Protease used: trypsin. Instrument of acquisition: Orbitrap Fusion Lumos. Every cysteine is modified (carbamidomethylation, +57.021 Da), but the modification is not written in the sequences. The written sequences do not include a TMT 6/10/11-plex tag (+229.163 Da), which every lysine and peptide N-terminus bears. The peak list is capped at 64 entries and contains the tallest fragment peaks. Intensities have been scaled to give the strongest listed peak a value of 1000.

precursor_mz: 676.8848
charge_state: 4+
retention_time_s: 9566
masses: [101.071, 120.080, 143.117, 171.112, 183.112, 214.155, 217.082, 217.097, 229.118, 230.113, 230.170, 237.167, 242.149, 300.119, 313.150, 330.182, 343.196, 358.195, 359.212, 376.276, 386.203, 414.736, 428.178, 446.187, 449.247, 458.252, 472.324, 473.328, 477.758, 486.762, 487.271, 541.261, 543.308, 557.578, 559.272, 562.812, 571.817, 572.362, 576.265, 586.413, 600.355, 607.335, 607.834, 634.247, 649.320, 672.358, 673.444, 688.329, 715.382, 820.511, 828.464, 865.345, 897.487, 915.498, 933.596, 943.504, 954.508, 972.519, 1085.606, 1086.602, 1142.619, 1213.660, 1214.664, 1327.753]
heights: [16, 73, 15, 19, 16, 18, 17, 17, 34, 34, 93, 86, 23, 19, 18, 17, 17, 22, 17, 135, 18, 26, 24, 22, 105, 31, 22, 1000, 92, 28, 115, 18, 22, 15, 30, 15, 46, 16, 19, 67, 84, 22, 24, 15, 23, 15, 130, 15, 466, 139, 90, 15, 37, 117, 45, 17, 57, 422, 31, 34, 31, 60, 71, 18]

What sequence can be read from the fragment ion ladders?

The precursor's neutral mass is 2703.510 Da, given m/z 676.8848 and charge 4+.

y series, C-terminal end first, starting from the mass of water plus a proton (19.018):
y1 376.276: +357.258 = K(+229.16)
y2 473.328: +97.052 = P
y3 586.413: +113.085 = L/I
y4 673.444: +87.031 = S
y5 820.511: +147.067 = F
y6 933.596: +113.085 = L/I
Gap from the last y ion to MH+: 1770.92 = an unassigned stretch

With a proton (1.007) as the starting point, the b ladder from the N-terminus reads:
b1 359.212: +358.205 = E with the terminal +229.16
b 487.271: +128.059 = maybe Q, or A + G; order not shown
b 600.355: +113.084 = L/I
b 715.382: +115.027 = D
b 828.464: +113.082 = L/I
b 915.498: +87.034 = S
b 972.519: +57.021 = G
b 1085.606: +113.087 = L/I
b 1142.619: +57.013 = G
b 1213.660: +71.041 = A

From b 1213.660, y 933.596 and the neutral mass: 558.27 = an unassigned stretch

Partial sequence: E[128.059]LDLSGLGA[558.27]LFSLPK. Read L as L or I.

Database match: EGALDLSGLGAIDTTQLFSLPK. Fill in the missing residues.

Gap 128.059 -> GA (128.059)
Gap 558.27 -> IDTTQ (558.265)
Total: 2703.510 Da calculated, 2703.510 Da from the precursor.

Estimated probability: 99%
Labelled peaks:
473.33 → y2
715.38 → b5
972.52 → b8
820.51 → y5
376.28 → y1
673.44 → y4
915.50 → b7
487.27 → b3
230.17 → whole tag
828.46 → b6
237.17 → y2++
600.36 → b4
120.08 → F immonium
1214.66 → b11 isotope
586.41 → y3
1213.66 → b11
954.51 → b8-H2O
933.60 → y6
897.49 → b7-H2O
1086.60 → b9 isotope
230.11 → internal TQ
229.12 → internal LD
1085.61 → b9
1142.62 → b10
242.15 → internal QL
446.19 → internal DTTQ
171.11 → internal GL
214.16 → internal QL-CO
343.20 → internal TQL
359.21 → b1
217.08 → internal DT
101.07 → Q immonium
572.36 → a4
143.12 → internal GL-CO